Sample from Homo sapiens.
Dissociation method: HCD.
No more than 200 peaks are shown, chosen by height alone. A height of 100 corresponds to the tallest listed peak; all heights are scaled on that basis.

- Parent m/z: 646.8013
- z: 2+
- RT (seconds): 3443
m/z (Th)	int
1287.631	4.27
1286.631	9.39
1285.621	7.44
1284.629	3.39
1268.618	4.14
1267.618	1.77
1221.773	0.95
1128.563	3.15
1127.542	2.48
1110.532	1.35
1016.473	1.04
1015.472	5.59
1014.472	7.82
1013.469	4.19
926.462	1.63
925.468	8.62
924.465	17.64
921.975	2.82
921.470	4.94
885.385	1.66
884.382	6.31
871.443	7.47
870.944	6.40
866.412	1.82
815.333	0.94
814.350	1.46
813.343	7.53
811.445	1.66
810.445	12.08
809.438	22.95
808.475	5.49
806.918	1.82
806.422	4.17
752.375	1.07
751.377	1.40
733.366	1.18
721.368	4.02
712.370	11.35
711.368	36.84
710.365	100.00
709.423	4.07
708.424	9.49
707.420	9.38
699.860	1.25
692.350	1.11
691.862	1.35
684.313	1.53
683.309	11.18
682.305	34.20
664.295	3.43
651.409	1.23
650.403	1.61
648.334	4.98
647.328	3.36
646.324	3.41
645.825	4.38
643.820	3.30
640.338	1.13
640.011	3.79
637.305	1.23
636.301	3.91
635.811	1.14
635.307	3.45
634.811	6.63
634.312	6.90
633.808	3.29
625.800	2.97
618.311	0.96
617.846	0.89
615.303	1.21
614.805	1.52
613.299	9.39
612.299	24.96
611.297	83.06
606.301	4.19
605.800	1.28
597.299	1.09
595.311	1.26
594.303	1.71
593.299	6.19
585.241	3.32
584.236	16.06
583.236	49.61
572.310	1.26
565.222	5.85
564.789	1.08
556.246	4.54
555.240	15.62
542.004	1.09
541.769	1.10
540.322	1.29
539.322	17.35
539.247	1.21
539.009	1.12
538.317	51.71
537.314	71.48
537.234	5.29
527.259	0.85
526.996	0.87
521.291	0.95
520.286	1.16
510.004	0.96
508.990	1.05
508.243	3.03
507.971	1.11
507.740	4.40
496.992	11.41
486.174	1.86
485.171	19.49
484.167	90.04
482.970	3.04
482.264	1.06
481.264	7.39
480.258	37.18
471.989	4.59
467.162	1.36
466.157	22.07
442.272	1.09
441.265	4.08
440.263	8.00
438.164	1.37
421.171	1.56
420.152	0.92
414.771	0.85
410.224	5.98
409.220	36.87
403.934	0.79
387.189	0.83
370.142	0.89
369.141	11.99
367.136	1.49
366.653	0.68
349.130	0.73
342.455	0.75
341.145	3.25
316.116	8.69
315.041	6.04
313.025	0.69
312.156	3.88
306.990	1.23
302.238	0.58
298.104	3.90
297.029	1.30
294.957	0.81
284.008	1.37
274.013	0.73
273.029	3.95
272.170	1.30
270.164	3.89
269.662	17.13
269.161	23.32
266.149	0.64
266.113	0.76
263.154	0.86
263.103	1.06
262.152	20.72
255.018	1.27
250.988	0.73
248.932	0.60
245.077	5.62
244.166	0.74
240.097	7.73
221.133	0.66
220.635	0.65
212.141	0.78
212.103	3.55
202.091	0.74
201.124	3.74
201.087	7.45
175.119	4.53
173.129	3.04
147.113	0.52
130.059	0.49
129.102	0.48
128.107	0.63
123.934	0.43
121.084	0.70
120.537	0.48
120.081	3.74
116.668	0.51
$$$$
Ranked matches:
* (pyro)-QGAEDVVMAFSR - very high, 98%
Mods: cyclisation to pyroglutamate on the N-terminus
Matched intensity: 62%
Cleavages seen: 9 of 11
Stretches of unproven order: Q1-A3
Ion assignments:
* 710.37 = y6+
* 484.17 = b5+
* 611.30 = y5+
* 583.24 = b6+
* 480.26 = y4+
* 409.22 = y3+
* 711.37 = y6+ 13C
* 682.31 = b7+
* 612.30 = y5+ 13C
* 809.44 = y7+
* 466.16 = b5-H2O+
* 262.15 = y2+
* 485.17 = b5+ 13C
* 924.47 = y8+
* 584.24 = b6+ 13C
* 555.24 = a6+
* 810.45 = y7+ 13C
* 369.14 = b4+
* 712.37 = y6+ 13C2
* 683.31 = b7+ 13C
* 613.30 = y5+ 13C2
* 316.12 = int. AED
* 925.47 = y8+ 13C
* 240.10 = b3+
* 813.34 = b8+
* 201.09 = int. AE
* 481.26 = y4+ 13C
* 884.38 = b9+
* 410.22 = y3+ 13C
* 565.22 = b6-H2O+
* 245.08 = int. ED
* 556.25 = a6+ 13C
* 175.12 = y1+
* 298.10 = int. AED-H2O
* 120.08 = immonium F
* 212.10 = a3+
* 664.30 = b7-H2O+
* 585.24 = b6+ 13C2
* 341.15 = a4+
* 486.17 = b5+ 13C2
* 811.45 = y7+ 13C2
* 885.39 = b9+ 13C
* 684.31 = b7+ 13C2
* 814.35 = b8+ 13C
* 467.16 = b5-H2O+ 13C
* 692.35 = y6-H2O+
* 482.26 = y4+ 13C2
* 370.14 = b4+ 13C
* 263.15 = y2+ 13C
* 527.26 = y9++
* 202.09 = int. AE 13C
* 121.08 = immonium F 13C